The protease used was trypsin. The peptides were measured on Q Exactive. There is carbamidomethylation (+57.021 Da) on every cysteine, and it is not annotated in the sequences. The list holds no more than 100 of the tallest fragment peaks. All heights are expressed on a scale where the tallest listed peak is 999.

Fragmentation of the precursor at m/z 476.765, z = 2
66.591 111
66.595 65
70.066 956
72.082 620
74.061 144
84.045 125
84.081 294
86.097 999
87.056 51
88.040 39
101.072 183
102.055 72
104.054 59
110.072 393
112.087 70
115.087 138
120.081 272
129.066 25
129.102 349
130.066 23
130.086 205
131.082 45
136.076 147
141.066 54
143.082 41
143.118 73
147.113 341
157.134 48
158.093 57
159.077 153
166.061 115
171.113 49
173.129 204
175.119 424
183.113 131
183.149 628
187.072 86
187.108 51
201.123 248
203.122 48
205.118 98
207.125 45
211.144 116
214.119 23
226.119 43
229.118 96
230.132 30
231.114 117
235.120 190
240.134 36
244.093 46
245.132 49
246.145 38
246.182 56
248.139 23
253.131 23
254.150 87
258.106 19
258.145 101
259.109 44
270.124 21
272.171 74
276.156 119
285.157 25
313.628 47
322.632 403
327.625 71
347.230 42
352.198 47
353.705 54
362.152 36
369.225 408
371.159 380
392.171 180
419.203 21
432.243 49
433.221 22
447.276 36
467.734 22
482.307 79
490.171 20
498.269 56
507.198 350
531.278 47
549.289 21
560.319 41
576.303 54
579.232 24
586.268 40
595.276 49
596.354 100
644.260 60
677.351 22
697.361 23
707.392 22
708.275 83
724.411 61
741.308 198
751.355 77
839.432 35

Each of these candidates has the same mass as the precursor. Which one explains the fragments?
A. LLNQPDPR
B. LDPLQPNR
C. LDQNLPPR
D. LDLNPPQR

C

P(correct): 0.99
Fragment matches: 175.119 is y1 +R | 272.171 is y2 +P | 369.225 is y3 +P | 482.307 is y4 +L | 596.354 is y5 +N | 724.411 is y6 +Q | 839.432 is y7 +D | 229.118 is b2 +LD | 158.093 is y1-NH3 | 352.198 is y3-NH3 | 201.123 is a2 | 70.066 is imm(P) | 84.045 is imm(Q-NH3) | 86.097 is imm(L/I) | 87.056 is imm(N) | 88.040 is imm(D) | 101.072 is imm(Q) | 112.087 is imm(R-NH3)